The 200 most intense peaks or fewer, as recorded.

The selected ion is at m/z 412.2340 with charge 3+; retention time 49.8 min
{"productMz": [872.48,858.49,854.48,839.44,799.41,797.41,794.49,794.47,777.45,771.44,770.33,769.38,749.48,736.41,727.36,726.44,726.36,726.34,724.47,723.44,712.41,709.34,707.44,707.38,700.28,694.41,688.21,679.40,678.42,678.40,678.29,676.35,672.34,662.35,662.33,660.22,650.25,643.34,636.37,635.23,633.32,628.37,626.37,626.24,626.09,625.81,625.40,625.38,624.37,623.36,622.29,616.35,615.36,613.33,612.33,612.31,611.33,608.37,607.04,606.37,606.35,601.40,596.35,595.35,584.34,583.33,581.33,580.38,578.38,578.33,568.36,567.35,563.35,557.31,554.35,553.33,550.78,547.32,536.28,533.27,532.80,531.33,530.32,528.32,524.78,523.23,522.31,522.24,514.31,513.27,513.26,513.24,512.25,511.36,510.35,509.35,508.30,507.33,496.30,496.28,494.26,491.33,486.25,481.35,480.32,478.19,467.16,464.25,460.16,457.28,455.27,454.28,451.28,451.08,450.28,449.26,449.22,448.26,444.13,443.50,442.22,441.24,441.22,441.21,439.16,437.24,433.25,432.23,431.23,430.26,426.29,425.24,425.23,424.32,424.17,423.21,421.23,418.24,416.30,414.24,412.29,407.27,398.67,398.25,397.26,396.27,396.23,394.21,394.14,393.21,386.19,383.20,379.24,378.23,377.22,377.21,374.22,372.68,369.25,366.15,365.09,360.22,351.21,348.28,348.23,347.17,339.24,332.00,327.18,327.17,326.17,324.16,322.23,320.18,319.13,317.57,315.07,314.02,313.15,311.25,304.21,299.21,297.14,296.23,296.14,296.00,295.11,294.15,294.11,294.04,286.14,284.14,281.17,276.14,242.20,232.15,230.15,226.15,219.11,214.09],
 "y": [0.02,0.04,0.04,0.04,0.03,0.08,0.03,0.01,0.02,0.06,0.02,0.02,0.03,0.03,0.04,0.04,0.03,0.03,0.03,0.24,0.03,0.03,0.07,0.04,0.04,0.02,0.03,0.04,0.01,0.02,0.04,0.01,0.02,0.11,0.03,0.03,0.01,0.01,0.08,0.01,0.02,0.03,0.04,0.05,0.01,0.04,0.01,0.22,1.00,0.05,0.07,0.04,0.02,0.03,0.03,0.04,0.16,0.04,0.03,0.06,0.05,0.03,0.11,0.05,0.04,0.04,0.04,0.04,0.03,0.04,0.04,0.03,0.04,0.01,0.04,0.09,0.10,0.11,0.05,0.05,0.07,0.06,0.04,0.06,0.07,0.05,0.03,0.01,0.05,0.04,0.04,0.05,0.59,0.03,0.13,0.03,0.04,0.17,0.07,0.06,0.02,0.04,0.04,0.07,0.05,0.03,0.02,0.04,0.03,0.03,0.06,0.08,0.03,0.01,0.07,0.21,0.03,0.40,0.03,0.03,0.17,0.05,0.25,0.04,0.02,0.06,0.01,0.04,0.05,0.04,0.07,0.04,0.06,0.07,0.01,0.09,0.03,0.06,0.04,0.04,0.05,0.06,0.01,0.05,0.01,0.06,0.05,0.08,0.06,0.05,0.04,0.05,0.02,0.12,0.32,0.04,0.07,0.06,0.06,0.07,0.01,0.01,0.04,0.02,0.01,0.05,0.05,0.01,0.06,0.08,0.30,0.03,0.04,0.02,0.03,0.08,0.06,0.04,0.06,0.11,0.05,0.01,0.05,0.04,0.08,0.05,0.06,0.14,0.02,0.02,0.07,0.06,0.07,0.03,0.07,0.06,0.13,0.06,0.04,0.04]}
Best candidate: GLKPLDVAFM(ox)K
Posterior probability: 0.99
Modifications: oxidation on M10; Elemental formula: C57H95N13O15S; Calculated monoisotopic mass: 1233.6791 Da; Explained intensity: 42%; Backbone bonds with an ion: 8 of 10; From protein: Septin-2 (SEPTIN2, Q15019); Position in protein: 159-169; Measured neutral mass: 1233.680 Da; Termini: one end was not made by the enzyme; Order not shown by the fragments: G1-L2, M10-K11
Identified fragments: 624.37 b6, 512.25 y4, 448.26 y4-CH4SO, 377.22 y3-CH4SO, 326.17 int. PLD, 441.22 y3, 723.44 b7, 625.38 b6 iso1, 449.26 y4-CH4SO iso1, 611.33 y5, 294.15 y2, 230.15 y2-CH4SO, 378.23 y3-CH4SO iso1, 547.32 y5-CH4SO, 662.35 y6-CH4SO, 423.21 y3-H2O, 327.17 int. PLD iso1, 366.15 int. AFM(ox), 481.35 a5, 532.80 y9 2+, 606.37 b6-H2O, 396.27 b4, 536.28 b10-NH3 2+, 425.24 int. PLDV, 513.26 y4 iso1, 839.44 y7, 491.33 b5-H2O, 612.33 y5 iso1, 726.36 y6, 509.35 b5, 379.24 b4-NH3, 777.45 b8-NH3, 299.21 b3, 794.47 b8

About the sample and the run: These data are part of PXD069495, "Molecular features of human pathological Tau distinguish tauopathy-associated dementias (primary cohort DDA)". Species of origin: Homo sapiens. Sample details: material: cerebral cortex; clinical group: Alzheimer disease; extract: sarkosyl-insoluble fraction. The enzyme used for digestion was trypsin. Acquisition instrument: timsTOF Pro.